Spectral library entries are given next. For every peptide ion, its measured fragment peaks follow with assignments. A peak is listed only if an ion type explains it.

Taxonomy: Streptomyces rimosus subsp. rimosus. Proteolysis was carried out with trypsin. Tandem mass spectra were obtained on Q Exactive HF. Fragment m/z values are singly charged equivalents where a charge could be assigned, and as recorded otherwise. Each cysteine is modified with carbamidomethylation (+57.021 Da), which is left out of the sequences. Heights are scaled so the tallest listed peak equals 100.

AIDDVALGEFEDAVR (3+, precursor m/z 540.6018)
(120.081, 100) = immonium F
(143.118, 11) = VA-CO internal
(157.134, 49) = a2
(171.113, 14) = VA internal
(175.119, 71) = y1
(185.128, 23) = b2
(187.071, 25) = GE internal
(300.157, 18) = b3
(330.129, 16) = DDV internal
(345.225, 25) = y3
(401.165, 11) = DDVA internal
(415.180, 10) = b4
(460.251, 55) = y4
(585.288, 12) = b6
(589.296, 60) = y5
(736.365, 57) = y6
(922.431, 65) = y8
(1035.505, 12) = y9
Probability: 99%

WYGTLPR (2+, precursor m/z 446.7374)
(136.076, 55) = immonium Y
(158.093, 20) = y1-NH3
(159.092, 36) = immonium W
(175.120, 100) = y1
(255.147, 26) = y2-NH3
(272.175, 51) = y2
(385.257, 34) = y3
(543.327, 59) = y5
(706.398, 46) = y6
Probability: 99%

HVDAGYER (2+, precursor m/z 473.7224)
(72.082, 7) = immonium V
(84.045, 3) = immonium E-H2O
(102.056, 5) = immonium E
(110.072, 100) = immonium H
(112.088, 5) = immonium R-NH3
(136.076, 7) = immonium Y
(158.093, 3) = y1-NH3
(175.119, 27) = y1
(209.140, 55) = a2
(237.135, 26) = b2
(244.093, 2) = DAG internal
(287.139, 4) = y2-NH3
(334.152, 3) = b3-H2O
(352.163, 2) = b3
(524.250, 3) = y4
(595.285, 30) = y5
(710.311, 49) = y6
(809.381, 26) = y7
(946.436, 20) = precursor
Probability: 99%